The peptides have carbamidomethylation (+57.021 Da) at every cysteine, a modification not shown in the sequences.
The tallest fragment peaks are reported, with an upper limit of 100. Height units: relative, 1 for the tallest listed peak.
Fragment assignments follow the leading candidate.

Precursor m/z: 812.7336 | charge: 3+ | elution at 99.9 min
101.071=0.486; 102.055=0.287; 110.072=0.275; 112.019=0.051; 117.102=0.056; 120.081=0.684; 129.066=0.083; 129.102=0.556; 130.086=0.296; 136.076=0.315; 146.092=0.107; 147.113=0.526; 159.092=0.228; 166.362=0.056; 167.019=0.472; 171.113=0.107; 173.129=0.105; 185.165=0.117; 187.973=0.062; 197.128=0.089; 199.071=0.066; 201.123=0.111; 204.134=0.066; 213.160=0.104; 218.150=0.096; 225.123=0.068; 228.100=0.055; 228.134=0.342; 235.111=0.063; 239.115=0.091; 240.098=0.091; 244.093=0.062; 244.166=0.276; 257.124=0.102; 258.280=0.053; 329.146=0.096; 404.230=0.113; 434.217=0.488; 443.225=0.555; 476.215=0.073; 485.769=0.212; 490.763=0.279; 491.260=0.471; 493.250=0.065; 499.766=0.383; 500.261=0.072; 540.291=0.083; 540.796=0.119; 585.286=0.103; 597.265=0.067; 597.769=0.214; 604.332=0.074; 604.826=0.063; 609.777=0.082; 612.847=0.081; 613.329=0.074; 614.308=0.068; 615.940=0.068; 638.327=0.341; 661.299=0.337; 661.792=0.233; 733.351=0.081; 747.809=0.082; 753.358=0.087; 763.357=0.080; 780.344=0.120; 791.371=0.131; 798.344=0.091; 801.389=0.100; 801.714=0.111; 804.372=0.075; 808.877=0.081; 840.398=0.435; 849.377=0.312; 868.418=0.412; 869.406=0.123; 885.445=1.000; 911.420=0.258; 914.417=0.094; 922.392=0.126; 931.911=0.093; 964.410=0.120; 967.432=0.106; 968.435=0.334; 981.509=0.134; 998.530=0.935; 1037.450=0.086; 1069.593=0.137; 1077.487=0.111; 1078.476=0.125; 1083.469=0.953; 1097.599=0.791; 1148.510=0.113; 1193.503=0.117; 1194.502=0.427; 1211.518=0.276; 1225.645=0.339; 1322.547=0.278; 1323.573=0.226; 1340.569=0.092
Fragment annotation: 147.113 is y1 +K, 218.150 is y2 +A, 404.230 is y3 +W, 491.260 is y4 +S, 638.327 is y5 +F, 753.358 is y6 +D, 840.398 is y7 +S, 911.420 is y8 +A, 968.435 is y9 +G, 1083.469 is y10 +N[Deamidated], 1211.518 is y11 +Q, 885.445 is b7, 443.225 is b7^2, 998.530 is b8 +I, 499.766 is b8^2, 1097.599 is b9 +V, 1225.645 is b10 +Q, 613.329 is b10^2, 129.102 is y1-H2O, 130.086 is y1-NH3, 201.123 is y2-NH3, 476.215 is y9-NH3^2, 1193.503 is y11-H2O, 1194.502 is y11-NH3, 597.265 is y11-H2O^2, 597.769 is y11-NH3^2, 1322.547 is y12-NH3, 661.299 is y12-H2O^2, 661.792 is y12-NH3^2, 225.123 is b2-NH3, 868.418 is b7-NH3, 434.217 is b7-H2O^2, 981.509 is b8-NH3, 490.763 is b8-H2O^2, 540.291 is b9-H2O^2, 540.796 is b9-NH3^2, 604.332 is b10-H2O^2, 604.826 is b10-NH3^2, 101.071 is a1, 1069.593 is a9, 129.066 is internal GA, 185.165 is internal IV-CO, 213.160 is internal IV, 228.134 is internal VQ, 244.093 is internal QN[Deamidated], 257.124 is internal QQ, 102.055 is E immonium, 120.081 is F immonium, 159.092 is W immonium
Ranked matches: {"QLQRTEEIVQQN[Deamidated]GASDFSWAK": "confident"}
Modified residues: deamidation on N12 | Elemental formula: C105H162N30O37 | Calculated mass: 2435.1717 Da | Error: +3.0 ppm | Intensity explained: 72% | Cleavages seen: 14 of 20 | From protein: Probable D-lactate dehydrogenase, mitochondrial (LDHD, Q86WU2) | Measured neutral mass: 2435.179 Da | Residues whose order the peaks leave open: Q1-E7

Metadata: Source organism: Homo sapiens. The data were collected using HCD fragmentation.